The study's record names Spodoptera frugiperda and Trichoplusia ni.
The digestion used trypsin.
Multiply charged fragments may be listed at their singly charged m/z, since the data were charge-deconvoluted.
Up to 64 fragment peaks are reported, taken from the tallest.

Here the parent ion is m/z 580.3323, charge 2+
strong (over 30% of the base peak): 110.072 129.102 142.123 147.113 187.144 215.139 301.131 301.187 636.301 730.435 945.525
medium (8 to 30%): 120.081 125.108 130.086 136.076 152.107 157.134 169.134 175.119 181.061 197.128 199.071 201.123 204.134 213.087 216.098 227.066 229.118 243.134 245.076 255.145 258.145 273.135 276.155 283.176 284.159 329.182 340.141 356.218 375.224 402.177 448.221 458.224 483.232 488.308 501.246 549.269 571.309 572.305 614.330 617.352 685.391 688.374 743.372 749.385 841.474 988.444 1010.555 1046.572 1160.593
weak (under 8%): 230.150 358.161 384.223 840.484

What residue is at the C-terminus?
Lysine (K).

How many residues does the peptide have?
10 amino acid residues.

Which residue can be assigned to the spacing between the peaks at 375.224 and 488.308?
Taking the difference yields 113.084, in agreement with leucine or isoleucine (L/I), residue mass 113.084.

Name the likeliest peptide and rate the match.
LTSQLELVEK - secure

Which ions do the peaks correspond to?
y(1)-H2O+ = 129.102 | y(1)-NH3+ = 130.086 | y(1)+ = 147.113 | a(2)+ = 187.144 | b(2)-H2O+ = 197.128 | b(2)+ = 215.139 | y(2)-H2O+ = 258.145 | y(2)+ = 276.155 | b(3)-H2O+ = 284.159 | int SQL = 329.182 | int LEL = 356.218 | y(3)+ = 375.224 | int SQLE = 458.224 | y(4)+ = 488.308 | y(5)+ = 617.352 | y(6)+ = 730.435 | y(7)-H2O+ = 840.484 | y(7)-NH3+ = 841.474 | y(8)+ = 945.525 | y(9)+ = 1046.572

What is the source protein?
Optineurin isoform X1 (LOC118266174, A0A9R0DP73, Spodoptera frugiperda), residues 213 to 222; it is shared, with other genes numbering 1.

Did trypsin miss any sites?
No site was missed.

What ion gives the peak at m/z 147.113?
m/z 147.113 is y(1)+: the last residue (K), charge 1+.